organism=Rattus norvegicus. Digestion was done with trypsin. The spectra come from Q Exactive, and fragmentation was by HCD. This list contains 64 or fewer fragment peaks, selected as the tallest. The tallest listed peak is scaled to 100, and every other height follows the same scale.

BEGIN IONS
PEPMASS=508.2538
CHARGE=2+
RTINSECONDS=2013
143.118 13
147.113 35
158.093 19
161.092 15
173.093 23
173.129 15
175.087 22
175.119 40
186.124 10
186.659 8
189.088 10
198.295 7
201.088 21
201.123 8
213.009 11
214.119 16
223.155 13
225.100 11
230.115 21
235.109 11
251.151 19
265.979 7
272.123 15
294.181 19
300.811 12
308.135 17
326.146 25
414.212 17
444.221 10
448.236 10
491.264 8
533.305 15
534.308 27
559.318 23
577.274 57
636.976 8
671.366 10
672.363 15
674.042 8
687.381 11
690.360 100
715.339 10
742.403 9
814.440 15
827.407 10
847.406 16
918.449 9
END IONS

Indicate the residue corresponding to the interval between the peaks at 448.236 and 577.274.
The step is 129.038; glutamate (E) has residue mass 129.043 and matches it.

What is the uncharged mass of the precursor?
1014.493 Da, i.e. (m/z − 1.00728) × 2.

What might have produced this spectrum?
TSHLEC[Carbamidomethyl]IR
Posterior probability: 0.99

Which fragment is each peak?
y1+ 175.119
y3+ 448.236
y4+ 577.274
y5+ 690.360
y6+ 827.407
y6++ 414.212
b2+ 189.088
b3+ 326.146
y1-NH3+ 158.093
b3-H2O+ 308.135
a2+ 161.092
int(HL-CO) 223.155
int(SH) 225.100
int(HL) 251.151

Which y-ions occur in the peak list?
y1, y3, y4, y5 and y6.

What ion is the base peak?
At m/z 690.360: y5+, corresponding to the last 5 residues (LECIR), charge 1+.

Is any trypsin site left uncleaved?
Count: 0.

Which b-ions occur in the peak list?
b2 and b3.